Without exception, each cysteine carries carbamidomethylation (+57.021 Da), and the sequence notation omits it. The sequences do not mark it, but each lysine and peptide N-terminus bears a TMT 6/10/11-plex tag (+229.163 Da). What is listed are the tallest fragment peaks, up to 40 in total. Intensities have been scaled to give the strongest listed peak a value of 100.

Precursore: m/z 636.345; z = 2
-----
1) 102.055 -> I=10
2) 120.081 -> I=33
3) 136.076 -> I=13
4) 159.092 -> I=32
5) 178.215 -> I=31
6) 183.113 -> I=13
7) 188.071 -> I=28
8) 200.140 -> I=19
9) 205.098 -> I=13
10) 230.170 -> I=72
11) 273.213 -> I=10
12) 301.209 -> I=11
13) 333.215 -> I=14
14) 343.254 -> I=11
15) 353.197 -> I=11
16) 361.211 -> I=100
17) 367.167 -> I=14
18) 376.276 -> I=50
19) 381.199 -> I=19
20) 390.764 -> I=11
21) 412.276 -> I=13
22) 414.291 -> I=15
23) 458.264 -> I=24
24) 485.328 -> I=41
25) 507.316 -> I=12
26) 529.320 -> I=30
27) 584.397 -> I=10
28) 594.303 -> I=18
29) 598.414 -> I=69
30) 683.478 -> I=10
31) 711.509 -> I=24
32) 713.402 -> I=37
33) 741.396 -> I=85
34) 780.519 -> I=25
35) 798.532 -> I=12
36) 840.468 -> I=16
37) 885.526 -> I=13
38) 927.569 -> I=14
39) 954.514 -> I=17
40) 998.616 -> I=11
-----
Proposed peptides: {"MPPWVNIW": "99%"}
Mods: only the fixed ones | Elemental formula: C60[13C]4H91N12[15N]O12S | Theoretical neutral mass: 1270.6735 Da | Share of listed intensity explained: 42% | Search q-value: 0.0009 | Source protein: Sarcoplasmic/endoplasmic reticulum calcium ATPase 1 (Atp2a1, Q8R429) | Taxon: Mus musculus | Precursor neutral mass: 1270.675 Da | Cleavage: one end was not made by the enzyme | Order not shown by the fragments: P3-W4
Fragment ions: y1 205.098, b1 361.211, b2 458.264, b4 741.396, b5 840.468, b6 954.514, a1 333.215, a4 713.402, int. PPWVN 594.303, Imm-W 159.092, tag ion 230.170

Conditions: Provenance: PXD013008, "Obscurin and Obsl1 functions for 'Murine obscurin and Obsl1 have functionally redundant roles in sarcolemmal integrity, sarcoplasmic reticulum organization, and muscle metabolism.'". Sample source (organism): Mus musculus. Recorded for this sample: run type: fraction series; material: soleus muscle. Proteins were proteolysed with trypsin. The peptide ions were fragmented by HCD; the mass spectrometer was LTQ Orbitrap Elite.